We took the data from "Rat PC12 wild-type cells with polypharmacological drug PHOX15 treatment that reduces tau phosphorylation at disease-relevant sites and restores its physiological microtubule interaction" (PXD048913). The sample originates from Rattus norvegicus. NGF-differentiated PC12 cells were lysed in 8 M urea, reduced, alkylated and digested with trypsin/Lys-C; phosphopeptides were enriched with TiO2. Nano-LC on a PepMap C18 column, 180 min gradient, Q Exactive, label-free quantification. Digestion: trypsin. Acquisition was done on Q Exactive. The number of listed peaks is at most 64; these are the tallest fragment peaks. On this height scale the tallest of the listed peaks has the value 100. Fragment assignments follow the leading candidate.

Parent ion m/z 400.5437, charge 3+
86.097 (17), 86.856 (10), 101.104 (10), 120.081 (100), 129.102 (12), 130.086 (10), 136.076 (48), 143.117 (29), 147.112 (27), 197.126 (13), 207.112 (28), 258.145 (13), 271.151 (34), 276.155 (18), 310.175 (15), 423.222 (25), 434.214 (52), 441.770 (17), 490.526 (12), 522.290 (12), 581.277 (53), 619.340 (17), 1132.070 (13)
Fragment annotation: 147.11 = y1, 276.16 = y2, 423.22 = y3, 522.29 = y4, 619.34 = y5, 310.18 = y5^2, 271.15 = b2, 434.21 = b3, 581.28 = b4, 129.10 = y1-H2O, 130.09 = y1-NH3, 258.15 = y2-H2O, 197.13 = internal PV, 120.08 = immonium F, 136.08 = immonium Y
Call: NRYFPVFEK, 99%
Elemental formula: C58H82N14O14 | Calculated mass: 1198.6135 Da | Matched intensity: 77%